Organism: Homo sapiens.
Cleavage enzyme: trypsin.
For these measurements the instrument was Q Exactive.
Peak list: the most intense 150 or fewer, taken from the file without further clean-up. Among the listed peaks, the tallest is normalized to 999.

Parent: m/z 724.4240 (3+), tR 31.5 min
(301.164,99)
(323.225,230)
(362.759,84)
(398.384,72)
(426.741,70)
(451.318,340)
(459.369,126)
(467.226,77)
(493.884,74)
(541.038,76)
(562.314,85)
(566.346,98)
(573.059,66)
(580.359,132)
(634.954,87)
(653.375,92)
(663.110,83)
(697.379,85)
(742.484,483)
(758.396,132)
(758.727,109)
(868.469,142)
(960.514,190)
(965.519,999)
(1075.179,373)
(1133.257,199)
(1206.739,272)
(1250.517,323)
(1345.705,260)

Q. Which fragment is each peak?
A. y1+ at 451.318 | y2+ at 566.346 | y3+ at 653.375 | y5+ at 868.469 | y6+ at 965.519 | b5+ at 1206.739

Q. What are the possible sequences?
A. {"(tmtpro)-K(tmtpro)VNQQPNTSDK(tmtpro)": "very strong"}

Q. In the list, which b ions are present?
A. b5.